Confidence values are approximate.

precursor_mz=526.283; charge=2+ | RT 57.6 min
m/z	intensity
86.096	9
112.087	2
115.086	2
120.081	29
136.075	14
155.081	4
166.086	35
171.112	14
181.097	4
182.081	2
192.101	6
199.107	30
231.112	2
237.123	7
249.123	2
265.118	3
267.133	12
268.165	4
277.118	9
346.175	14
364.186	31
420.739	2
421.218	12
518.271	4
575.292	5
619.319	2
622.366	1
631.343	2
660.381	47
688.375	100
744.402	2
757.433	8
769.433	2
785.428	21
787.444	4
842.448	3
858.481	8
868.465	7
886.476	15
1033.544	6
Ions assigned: y1 +F = 166.086, y2 +T = 267.133, y3 +P = 364.186, y6 +PGL = 631.343, y7 +R = 787.444, b2 +YT = 265.118, b3 +R = 421.218, b4 +P = 518.271, b5 +G = 575.292, b6 +L = 688.375, b7 +P = 785.428, b8 +T = 886.476, y2-H2O = 249.123, y3-H2O = 346.175, y7-H2O = 769.433, b8-H2O = 868.465, a2 = 237.123, a6 = 660.381, a7 = 757.433, a8 = 858.481, int. PG = 155.081, int. GL = 171.112, int. PT-H2O = 181.097, int. PT = 199.107, int. PGL = 268.165, immonium L/I = 86.096, immonium R-NH3 = 112.087, immonium F = 120.081, immonium Y = 136.075
Candidate sequences: {"YTRPGLPTF": "high"}
Modified residues: none; Elemental formula: C50H74N12O13; Matched intensity: 92%; Backbone bonds with an ion: 7 of 8; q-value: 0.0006; Protein: Zinc finger protein 512 (ZNF512, Q96ME7)

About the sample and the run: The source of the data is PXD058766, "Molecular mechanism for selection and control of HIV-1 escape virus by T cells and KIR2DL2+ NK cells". The study covers Homo sapiens and Human immunodeficiency virus 1. Sample details: strain: CD4.221-C*12:02; material: B lymphoblastoid cells; treatment: HIV-1 NL4-3 infection; genotype: virus wild type; time: 3 days post infection; extract: HLA class I peptides (W6/32 immunoprecipitation); fraction: odd fraction pool. The workflow contained no protease digestion step. The mass spectrometer used for acquisition was Q Exactive HF.